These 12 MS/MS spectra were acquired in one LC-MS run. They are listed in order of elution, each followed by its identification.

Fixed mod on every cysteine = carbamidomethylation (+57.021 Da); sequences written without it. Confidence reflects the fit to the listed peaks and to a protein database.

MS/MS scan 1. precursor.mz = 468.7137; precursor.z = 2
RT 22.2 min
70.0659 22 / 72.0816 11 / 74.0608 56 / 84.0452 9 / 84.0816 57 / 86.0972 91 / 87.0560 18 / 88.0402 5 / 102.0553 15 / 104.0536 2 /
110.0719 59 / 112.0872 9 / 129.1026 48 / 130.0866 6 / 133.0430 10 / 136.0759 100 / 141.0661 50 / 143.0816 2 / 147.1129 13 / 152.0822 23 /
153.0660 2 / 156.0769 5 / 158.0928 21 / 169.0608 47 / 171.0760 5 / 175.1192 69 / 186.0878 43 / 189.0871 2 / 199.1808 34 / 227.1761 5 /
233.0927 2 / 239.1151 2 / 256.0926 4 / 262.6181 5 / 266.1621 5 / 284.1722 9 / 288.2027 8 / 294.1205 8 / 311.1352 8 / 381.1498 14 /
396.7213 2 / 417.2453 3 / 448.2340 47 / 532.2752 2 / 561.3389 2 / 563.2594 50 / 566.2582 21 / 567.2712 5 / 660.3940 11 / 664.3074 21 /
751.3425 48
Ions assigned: y1 +R = 175.1192 | y2 +L = 288.2027 | y3 +C = 448.2340 | y4 +D = 563.2594 | y5 +T = 664.3074 | y6 +S = 751.3425 | b2 +AN = 186.0878 | b2-NH3 = 169.0608 | b3-NH3 = 256.0926 | a2 = 158.0928 | int. ST-H2O = 171.0760 | int. ST = 189.0871 | Imm-T = 74.0608 | Imm-L/I = 86.0972 | Imm-N = 87.0560 | Imm-D = 88.0402 | Imm-R-NH3 = 112.0872 | Imm-C(cam) = 133.0430
Proposed peptide: ANSTDCLR (0.99)
Elemental formula: C35H61N13O15S
Monoisotopic mass: 935.4131 Da
Measured neutral mass: 935.413 Da

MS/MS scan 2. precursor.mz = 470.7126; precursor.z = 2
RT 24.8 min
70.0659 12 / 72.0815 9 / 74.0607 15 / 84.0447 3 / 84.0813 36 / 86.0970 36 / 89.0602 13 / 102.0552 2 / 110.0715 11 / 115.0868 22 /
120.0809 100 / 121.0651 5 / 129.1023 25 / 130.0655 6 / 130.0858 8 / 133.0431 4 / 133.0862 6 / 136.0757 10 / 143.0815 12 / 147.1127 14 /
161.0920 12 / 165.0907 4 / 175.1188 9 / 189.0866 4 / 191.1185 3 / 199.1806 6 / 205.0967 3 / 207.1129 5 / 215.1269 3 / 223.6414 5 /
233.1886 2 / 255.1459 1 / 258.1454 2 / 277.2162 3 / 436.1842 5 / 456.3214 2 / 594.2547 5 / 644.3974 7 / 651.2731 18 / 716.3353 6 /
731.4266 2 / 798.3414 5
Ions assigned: y1 +K = 147.1127 | y3 +CE = 436.1842 | y5 +SA = 594.2547 | y6 +G = 651.2731 | y7 +F = 798.3414 | b2 +AA = 143.0815 | y1-H2O = 129.1023 | y1-NH3 = 130.0858 | y2-H2O = 258.1454 | a2 = 115.0868 | int. FG = 205.0967 | Imm-E-H2O = 84.0447 | Imm-K-NH3 = 84.0813 | Imm-E = 102.0552 | Imm-F = 120.0809 | Imm-C(cam) = 133.0431
Proposed peptide: AAFGSACEK (0.99)
Elemental formula: C39H61N11O14S
Monoisotopic mass: 939.4120 Da
Measured neutral mass: 939.411 Da

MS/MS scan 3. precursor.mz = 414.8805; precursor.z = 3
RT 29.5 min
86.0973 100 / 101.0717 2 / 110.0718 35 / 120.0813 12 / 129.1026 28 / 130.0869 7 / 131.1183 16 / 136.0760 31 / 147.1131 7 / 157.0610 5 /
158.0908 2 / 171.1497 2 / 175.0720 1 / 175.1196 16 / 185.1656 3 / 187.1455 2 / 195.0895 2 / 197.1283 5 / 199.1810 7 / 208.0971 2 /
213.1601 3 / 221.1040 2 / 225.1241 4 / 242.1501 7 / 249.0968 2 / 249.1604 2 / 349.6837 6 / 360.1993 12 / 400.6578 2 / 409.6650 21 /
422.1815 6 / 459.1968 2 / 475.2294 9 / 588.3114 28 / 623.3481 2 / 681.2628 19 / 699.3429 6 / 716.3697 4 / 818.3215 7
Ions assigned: y1 +R = 175.1196 | y3 +SC = 422.1815 | y6 +GSD = 681.2628 | y7 +H = 818.3215 | y7++ = 409.6650 | y8++ +V = 459.1968 | y1-NH3 = 158.0908 | y7-H2O++ = 400.6578 | a2 = 199.1810 | int. IV-CO = 185.1656 | int. HG = 195.0895 | int. IV = 213.1601 | Imm-L/I = 86.0973 | Imm-H = 110.0718
Proposed peptide: IIVVHGSDSCR (0.99)
Elemental formula: C51H87N17O17S
Monoisotopic mass: 1241.6187 Da
Measured neutral mass: 1241.620 Da

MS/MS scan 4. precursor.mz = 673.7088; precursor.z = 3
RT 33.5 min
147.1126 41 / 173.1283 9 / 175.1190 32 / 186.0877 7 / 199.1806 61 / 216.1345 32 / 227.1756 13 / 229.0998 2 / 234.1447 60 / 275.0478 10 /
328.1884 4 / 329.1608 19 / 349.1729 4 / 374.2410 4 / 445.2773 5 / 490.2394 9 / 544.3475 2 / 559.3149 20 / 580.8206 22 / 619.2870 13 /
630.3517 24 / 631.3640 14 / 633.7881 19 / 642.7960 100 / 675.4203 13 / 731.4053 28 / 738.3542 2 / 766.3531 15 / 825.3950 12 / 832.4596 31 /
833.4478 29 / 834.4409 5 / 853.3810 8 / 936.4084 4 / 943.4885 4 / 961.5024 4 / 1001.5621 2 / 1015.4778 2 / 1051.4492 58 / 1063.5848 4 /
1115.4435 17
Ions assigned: y1 +K = 147.1126 | y3 +NI = 374.2410 | y4 +A = 445.2773 | y5 +N = 559.3149 | y6 +A = 630.3517 | y7 +T = 731.4053 | y8 +T = 832.4596 | b2 +II = 227.1756 | y9-NH3 = 943.4885 | a2 = 199.1806
Proposed peptide: IISKKSISSDQTTANANIK (0.90)
Elemental formula: C85H151N25O31
Monoisotopic mass: 2018.1008 Da
Measured neutral mass: 2018.105 Da

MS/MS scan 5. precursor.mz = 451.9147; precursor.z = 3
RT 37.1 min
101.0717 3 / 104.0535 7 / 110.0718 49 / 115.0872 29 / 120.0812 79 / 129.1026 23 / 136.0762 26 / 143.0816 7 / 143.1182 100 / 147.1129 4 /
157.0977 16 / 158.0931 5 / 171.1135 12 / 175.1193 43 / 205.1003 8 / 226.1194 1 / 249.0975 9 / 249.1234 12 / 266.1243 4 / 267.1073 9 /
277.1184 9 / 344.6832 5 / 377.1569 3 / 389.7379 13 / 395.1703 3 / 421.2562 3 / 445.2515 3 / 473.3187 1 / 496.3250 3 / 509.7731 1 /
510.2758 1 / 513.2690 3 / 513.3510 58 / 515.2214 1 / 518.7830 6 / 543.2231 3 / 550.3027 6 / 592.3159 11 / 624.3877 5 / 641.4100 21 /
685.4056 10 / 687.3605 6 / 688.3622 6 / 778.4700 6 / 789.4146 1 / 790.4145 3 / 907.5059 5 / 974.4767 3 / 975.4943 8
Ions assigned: y1 +R = 175.1193 | y4 +PLK = 513.3510 | y5 +Q = 641.4100 | y6 +H = 778.4700 | y6++ = 389.7379 | y7 +E = 907.5059 | y8++ +E = 518.7830 | y9++ +F = 592.3159 | b2 +GL = 171.1135 | y1-NH3 = 158.0931 | y4-NH3 = 496.3250 | y5-NH3 = 624.3877 | y7-H2O++ = 445.2515 | y8-H2O++ = 509.7731 | a2 = 143.1182 | int. QP = 226.1194 | int. EH-H2O = 249.0975 | int. FE-CO = 249.1234 | int. HQ = 266.1243 | int. EH = 267.1073 | int. FE = 277.1184 | int. EHQ-H2O = 377.1569 | int. EHQ = 395.1703 | int. FEEH = 543.2231 | Imm-Q = 101.0717 | Imm-H = 110.0718 | Imm-F = 120.0812 | y8-H2O++ 13C = 510.2758
Proposed peptide: GLFEEHQPLKR (0.99)
Elemental formula: C61H96N18O17
Monoisotopic mass: 1352.7201 Da
Measured neutral mass: 1352.722 Da

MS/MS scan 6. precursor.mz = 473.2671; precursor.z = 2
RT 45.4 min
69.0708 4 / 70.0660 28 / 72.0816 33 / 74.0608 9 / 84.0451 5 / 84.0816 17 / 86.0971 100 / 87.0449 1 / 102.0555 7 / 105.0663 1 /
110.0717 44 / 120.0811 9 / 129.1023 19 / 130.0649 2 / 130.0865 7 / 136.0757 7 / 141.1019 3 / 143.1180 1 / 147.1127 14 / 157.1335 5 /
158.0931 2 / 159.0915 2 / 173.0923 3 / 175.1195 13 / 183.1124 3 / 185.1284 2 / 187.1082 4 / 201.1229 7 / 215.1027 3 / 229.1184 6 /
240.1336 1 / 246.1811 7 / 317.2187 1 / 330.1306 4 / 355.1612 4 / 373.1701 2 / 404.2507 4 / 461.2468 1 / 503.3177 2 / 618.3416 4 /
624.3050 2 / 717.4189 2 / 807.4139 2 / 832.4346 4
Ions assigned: y1 +K = 147.1127 | y2 +V = 246.1811 | y3 +A = 317.2187 | y4 +S = 404.2507 | y5 +V = 503.3177 | y6 +D = 618.3416 | y7 +V = 717.4189 | y8 +D = 832.4346 | b2 +ID = 229.1184 | y1-H2O = 129.1023 | y1-NH3 = 130.0865 | a2 = 201.1229 | int. VS = 187.1082 | int. DV = 215.1027 | int. DVD = 330.1306 | int. DVSA = 373.1701 | Imm-V = 72.0816 | Imm-K-NH3 = 84.0816 | Imm-L/I = 86.0971
Proposed peptide: IDVDVSAVK (0.99)
Elemental formula: C41H72N10O15
Monoisotopic mass: 944.5179 Da
Measured neutral mass: 944.520 Da

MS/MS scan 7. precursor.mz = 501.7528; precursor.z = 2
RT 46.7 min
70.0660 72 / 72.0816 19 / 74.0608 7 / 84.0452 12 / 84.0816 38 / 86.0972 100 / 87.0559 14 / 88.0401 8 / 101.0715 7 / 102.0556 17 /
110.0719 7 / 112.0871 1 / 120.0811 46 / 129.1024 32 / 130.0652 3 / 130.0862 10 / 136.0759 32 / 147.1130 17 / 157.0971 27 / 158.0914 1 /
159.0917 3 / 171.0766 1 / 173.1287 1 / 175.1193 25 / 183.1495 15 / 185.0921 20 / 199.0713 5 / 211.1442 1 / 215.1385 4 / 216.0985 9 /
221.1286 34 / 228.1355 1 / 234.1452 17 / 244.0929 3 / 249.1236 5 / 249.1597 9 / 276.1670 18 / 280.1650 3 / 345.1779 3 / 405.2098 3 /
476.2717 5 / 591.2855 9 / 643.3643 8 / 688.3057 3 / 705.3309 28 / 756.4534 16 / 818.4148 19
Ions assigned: y1 +R = 175.1193 | y2 +T = 276.1670 | y3 +E = 405.2098 | y4 +W = 591.2855 | y5 +N = 705.3309 | y6 +L = 818.4148 | b2 +SP = 185.0921 | y1-NH3 = 158.0914 | y5-NH3 = 688.3057 | b3-H2O = 280.1650 | a2 = 157.0971 | int. PL-CO = 183.1495 | int. PL = 211.1442 | int. LN = 228.1355 | Imm-P = 70.0660 | Imm-T = 74.0608 | Imm-E-H2O = 84.0452 | Imm-L/I = 86.0972 | Imm-N = 87.0559 | Imm-E = 102.0556 | Imm-R-NH3 = 112.0871 | Imm-W = 159.0917
Proposed peptide: SPLNWETR (0.99)
Elemental formula: C44H67N13O14
Monoisotopic mass: 1001.4930 Da
Measured neutral mass: 1001.491 Da

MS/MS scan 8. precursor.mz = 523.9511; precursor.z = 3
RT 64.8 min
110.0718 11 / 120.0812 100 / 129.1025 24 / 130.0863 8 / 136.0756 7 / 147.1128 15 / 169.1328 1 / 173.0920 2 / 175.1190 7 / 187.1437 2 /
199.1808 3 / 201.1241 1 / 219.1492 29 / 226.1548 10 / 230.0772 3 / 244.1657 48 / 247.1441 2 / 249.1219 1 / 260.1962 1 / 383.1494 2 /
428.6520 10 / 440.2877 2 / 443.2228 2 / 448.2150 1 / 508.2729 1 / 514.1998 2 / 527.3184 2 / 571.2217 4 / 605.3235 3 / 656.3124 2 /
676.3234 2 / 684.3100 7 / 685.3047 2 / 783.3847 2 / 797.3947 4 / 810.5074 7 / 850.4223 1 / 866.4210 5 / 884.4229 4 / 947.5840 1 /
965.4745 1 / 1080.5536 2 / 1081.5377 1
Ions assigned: y1 +K = 147.1128 | y2 +P = 244.1657 | y4 +PV = 440.2877 | y5 +S = 527.3184 | y8 +GLI = 810.5074 | b2 +FV = 247.1441 | y1-H2O = 129.1025 | y1-NH3 = 130.0863 | y2-H2O = 226.1548 | a2 = 219.1492 | int. IS = 201.1241 | int. ND = 230.0772 | Imm-H = 110.0718 | Imm-F = 120.0812
Proposed peptide: FVNDFHGLISPVPK (0.99)
Elemental formula: C75H112N18O19
Monoisotopic mass: 1568.8351 Da
Measured neutral mass: 1568.831 Da

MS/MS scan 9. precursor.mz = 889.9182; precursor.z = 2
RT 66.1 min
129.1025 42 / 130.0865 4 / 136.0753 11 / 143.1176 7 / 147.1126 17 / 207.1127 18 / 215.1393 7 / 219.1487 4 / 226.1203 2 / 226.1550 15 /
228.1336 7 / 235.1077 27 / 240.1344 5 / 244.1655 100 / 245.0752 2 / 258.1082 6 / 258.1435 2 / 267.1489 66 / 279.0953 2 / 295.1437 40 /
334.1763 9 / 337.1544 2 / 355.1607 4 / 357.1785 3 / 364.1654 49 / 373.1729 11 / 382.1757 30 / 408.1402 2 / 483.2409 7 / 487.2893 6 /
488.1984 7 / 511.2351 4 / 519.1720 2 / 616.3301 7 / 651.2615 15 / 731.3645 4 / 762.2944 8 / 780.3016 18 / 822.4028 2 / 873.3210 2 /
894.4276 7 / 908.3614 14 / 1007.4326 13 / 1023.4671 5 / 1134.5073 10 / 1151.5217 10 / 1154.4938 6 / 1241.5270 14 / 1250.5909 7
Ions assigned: y1 +K = 147.1126 | y2 +P = 244.1655 | y4 +KD = 487.2893 | y5 +E = 616.3301 | y6 +D = 731.3645 | y7 +Y = 894.4276 | y8 +E = 1023.4671 | y9 +Q = 1151.5217 | y10 +V = 1250.5909 | b2 +FF = 295.1437 | b3 +S = 382.1757 | y1-H2O = 129.1025 | y1-NH3 = 130.0865 | y2-H2O = 226.1550 | y9-NH3 = 1134.5073 | b3-H2O = 364.1654 | b4-H2O = 511.2351 | a2 = 267.1489 | int. FS-CO = 207.1127 | int. VQ = 228.1336 | int. FS = 235.1077 | int. EK-H2O = 240.1344 | int. DE = 245.0752 | int. QE = 258.1082 | int. EK = 258.1435 | int. YD = 279.0953 | int. SFV = 334.1763 | int. DEK-H2O = 355.1607 | int. VQE = 357.1785 | int. DEK = 373.1729 | int. EYD = 408.1402 | int. DEKD = 488.1984 | Imm-Y = 136.0753
Proposed peptide: FFSFVQEYDEKDPK (0.99)
Elemental formula: C84H115N17O26
Monoisotopic mass: 1777.8199 Da
Measured neutral mass: 1777.822 Da

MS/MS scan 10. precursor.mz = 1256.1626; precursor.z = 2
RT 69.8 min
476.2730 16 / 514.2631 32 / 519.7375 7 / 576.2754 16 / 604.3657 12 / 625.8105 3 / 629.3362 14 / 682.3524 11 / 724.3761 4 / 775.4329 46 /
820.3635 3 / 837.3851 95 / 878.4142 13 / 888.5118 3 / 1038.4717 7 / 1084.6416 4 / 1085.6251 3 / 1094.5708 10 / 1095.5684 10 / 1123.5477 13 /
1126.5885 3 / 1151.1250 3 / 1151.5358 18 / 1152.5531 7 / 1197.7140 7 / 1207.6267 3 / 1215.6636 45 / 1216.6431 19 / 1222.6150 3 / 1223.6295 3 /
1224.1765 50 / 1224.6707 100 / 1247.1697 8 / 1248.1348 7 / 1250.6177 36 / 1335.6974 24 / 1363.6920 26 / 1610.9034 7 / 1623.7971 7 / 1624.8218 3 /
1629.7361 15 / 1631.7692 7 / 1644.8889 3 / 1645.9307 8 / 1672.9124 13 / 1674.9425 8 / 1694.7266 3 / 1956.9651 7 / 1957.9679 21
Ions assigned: y4 = 476.2730 | y5 +K = 604.3657 | y7 +GN = 775.4329 | y8 +I = 888.5118 | y15 = 1674.9425 | b4 = 514.2631 | b7 +HAD = 837.3851 | b9 +SN = 1038.4717 | b10 +I = 1151.5358 | b11 +V = 1250.6177 | b11++ = 625.8105 | b12 +I = 1363.6920 | b12++ = 682.3524 | b14 +M(+15.99)L = 1623.7971 | b20++ = 1126.5885 | y10-CH4SO = 1084.6416 | y11-CH4SO = 1197.7140 | b7-NH3 = 820.3635 | b15-CH4SO = 1672.9124 | a10 = 1123.5477 | a11 = 1222.6150 | a12 = 1335.6974 | precursor-H2O++ = 1247.1697
Proposed peptide: ELRDHADSNIVIM(+15.99)LIGNKTDLK (0.98)
Elemental formula: C107H183N31O36S
Monoisotopic mass: 2510.3163 Da
Measured neutral mass: 2510.311 Da

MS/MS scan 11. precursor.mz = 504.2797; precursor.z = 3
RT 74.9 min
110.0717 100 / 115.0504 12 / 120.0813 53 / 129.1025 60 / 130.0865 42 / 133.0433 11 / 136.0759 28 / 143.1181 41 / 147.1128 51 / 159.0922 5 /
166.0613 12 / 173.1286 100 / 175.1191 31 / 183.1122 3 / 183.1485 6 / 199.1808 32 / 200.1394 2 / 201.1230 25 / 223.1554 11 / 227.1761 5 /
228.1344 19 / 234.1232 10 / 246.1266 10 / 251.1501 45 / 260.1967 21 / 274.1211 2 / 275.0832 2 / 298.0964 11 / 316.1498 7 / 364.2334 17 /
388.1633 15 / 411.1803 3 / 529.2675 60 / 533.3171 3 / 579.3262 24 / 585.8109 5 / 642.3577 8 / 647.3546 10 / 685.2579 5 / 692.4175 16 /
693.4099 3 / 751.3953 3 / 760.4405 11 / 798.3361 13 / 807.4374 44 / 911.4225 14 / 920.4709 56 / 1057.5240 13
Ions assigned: y1 +K = 147.1128 | y2 +L = 260.1967 | y4 +CL = 533.3171 | y5 +N = 647.3546 | y6 +L = 760.4405 | y7 +C = 920.4709 | y8 +H = 1057.5240 | y8++ = 529.2675 | y9++ +L = 585.8109 | y10++ +L = 642.3577 | b2 +GG = 115.0504 | b3 +I = 228.1344 | b7 = 751.3953 | y1-H2O = 129.1025 | y1-NH3 = 130.0865 | a3 = 200.1394 | int. LLH = 364.2334 | int. CLN = 388.1633 | int. LHC = 411.1803 | Imm-H = 110.0717 | Imm-C(cam) = 133.0433
Proposed peptide: GGILLHCLNCLLK (0.99)
Elemental formula: C66H115N19O17S2
Monoisotopic mass: 1509.8160 Da
Measured neutral mass: 1509.817 Da

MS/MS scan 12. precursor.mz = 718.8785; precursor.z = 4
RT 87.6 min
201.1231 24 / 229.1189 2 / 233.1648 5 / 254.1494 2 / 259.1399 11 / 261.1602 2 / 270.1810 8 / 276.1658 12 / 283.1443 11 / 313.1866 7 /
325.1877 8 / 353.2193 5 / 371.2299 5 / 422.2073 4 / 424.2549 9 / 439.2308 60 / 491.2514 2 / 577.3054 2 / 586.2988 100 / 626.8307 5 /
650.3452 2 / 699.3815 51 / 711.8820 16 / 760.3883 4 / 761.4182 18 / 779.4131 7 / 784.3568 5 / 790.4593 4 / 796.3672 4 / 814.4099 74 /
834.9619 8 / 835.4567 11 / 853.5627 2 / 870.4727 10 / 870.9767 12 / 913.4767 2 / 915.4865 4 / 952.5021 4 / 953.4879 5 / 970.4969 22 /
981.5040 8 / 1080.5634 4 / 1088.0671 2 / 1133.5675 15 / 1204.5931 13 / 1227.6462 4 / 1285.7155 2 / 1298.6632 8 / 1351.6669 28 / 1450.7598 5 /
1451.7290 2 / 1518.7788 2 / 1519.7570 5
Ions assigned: y2 +TR = 276.1658 | y3 +Y = 439.2308 | y4 +F = 586.2988 | y5 +L = 699.3815 | y6 +D = 814.4099 | y7 +V = 913.4767 | y8 +G = 970.4969 | y9 +Y = 1133.5675 | y10 +A = 1204.5931 | y11 +F = 1351.6669 | b3 +GIV = 270.1810 | b4 +T = 371.2299 | b13 = 1285.7155 | b14++ +H = 711.8820 | b15++ +V = 761.4182 | b16++ +F = 834.9619 | b17++ +A = 870.4727 | y2-NH3 = 259.1399 | y3-NH3 = 422.2073 | y8-H2O = 952.5021 | b4-H2O = 353.2193 | b5-H2O = 424.2549 | int. VT = 201.1231 | int. DL = 229.1189 | int. LF-CO = 233.1648 | int. LF = 261.1602 | int. PSK = 313.1866 | b16++ 13C = 835.4567 | b17++ 13C = 870.9767
Proposed peptide: GIVTAPSKLESTTHVFAYGVDLFYTR (0.99)
Elemental formula: C133H202N32O39
Monoisotopic mass: 2871.4807 Da
Measured neutral mass: 2871.485 Da

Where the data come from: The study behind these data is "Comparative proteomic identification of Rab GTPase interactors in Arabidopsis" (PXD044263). organism=Arabidopsis thaliana. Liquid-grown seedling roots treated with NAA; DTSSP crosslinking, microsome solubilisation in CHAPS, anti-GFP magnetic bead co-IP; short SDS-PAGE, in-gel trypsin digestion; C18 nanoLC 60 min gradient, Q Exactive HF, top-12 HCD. The sample: strain: Col-0; material: roots; treatment: naphthyl acetic acid; dose: 5 µM; time: 3 days after treatment (17 days growth); medium: 0.3x Murashige and Skoog, 1% sucrose, liquid; extract: anti-GFP co-immunoprecipitation of crosslinked microsomes. Proteins were digested with trypsin.